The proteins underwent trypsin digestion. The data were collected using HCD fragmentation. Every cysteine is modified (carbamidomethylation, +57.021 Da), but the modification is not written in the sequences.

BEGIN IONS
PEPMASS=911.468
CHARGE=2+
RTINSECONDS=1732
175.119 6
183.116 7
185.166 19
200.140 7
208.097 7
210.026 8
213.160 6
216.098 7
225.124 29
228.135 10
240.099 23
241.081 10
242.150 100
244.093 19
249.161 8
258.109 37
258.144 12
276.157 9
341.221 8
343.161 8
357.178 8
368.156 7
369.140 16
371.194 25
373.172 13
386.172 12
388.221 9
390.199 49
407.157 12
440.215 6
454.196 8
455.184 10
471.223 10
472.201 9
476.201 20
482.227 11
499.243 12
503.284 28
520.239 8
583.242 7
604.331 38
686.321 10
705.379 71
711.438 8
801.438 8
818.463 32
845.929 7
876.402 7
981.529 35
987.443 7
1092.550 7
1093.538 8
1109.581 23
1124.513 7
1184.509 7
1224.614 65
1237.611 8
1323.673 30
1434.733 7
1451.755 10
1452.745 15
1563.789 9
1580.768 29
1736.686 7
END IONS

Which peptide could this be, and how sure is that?
LQEQVDQYITTINEK
Estimated probability: 0.99

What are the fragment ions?
276.157: y2 +EK
390.199: y3 +N
503.284: y4 +I
604.331: y5 +T
705.379: y6 +T
818.463: y7 +I
981.529: y8 +Y
1109.581: y9 +Q
1224.614: y10 +D
1323.673: y11 +V
1451.755: y12 +Q
1580.768: y13 +E
242.150: b2 +LQ
371.194: b3 +E
258.144: y2-H2O
373.172: y3-NH3
801.438: y7-NH3
1092.550: y9-NH3
845.929: y14-H2O++
225.124: b2-NH3
482.227: b4-NH3
987.443: b8-NH3
200.140: internal-QV-CO
216.098: internal-DQ-CO
228.135: internal-QV
240.099: internal-QE-H2O
244.093: internal-DQ
258.109: internal-QE
343.161: internal-QVD
357.178: internal-EQV
407.157: internal-DQY
471.223: internal-QVDQ
472.201: internal-EQVD
520.239: internal-DQYI

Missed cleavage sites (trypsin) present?
There are none.

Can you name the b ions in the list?
b2 and b3.

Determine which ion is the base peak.
The ion at m/z 242.150 is b2, corresponding to the first 2 residues (LQ), charge 1+.